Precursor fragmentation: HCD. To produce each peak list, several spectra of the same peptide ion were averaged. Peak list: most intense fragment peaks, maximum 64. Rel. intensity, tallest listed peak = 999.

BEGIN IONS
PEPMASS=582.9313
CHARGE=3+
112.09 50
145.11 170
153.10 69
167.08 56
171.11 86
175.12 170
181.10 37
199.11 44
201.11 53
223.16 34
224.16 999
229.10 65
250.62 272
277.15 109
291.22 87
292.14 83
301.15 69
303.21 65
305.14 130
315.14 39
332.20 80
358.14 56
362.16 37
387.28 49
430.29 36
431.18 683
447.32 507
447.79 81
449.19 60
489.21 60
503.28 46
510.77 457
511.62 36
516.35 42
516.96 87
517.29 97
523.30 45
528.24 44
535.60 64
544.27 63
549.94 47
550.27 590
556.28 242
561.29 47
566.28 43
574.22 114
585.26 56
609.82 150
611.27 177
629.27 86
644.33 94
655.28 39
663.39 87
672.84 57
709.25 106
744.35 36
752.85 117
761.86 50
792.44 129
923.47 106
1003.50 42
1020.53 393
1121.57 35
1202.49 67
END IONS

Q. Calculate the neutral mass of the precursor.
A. 1745.772 Da, from (m/z − 1.00728) × 3.

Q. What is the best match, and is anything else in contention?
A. (itraq4)-C(cam)GS(ph)PTPMETDK(itraq4)R - 0.99

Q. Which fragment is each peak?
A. [(224.16, "y2(2+)"), (431.18, "b3-H3PO4"), (550.27, "prec-H3PO4(3+)"), (447.32, "y2"), (510.77, "y7(2+)"), (1020.53, "y7"), (175.12, "y1"), (145.11, "intact tag"), (609.82, "y9(2+)"), (305.14, "b1"), (792.44, "y5"), (574.22, "PMETD internal"), (277.15, "a1"), (709.25, "b5-H2O"), (923.47, "y6"), (644.33, "y10-H3PO4(2+)"), (663.39, "y4"), (171.11, "PT-CO internal"), (332.20, "y4(2+)"), (1202.49, "b10-H3PO4"), (229.10, "PM internal"), (672.84, "y11-H3PO4(2+)"), (358.14, "PME internal"), (201.11, "PM-CO internal"), (112.09, "Imm-R-NH3"), (561.29, "y8(2+)"), (528.24, "b4-H3PO4"), (199.11, "PT internal"), (1003.50, "y7-NH3"), (362.16, "b2"), (181.10, "PT-H2O internal"), (430.29, "y2-NH3"), (1121.57, "y8")]

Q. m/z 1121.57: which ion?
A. The ion observed at m/z 1121.57 is y8. It represents the last 8 residues (TPMETDKR), charge 1+.

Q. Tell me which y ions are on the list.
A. y1, y2, y4, y5, y6, y7, y8 and y9.

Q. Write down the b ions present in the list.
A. b1 and b2.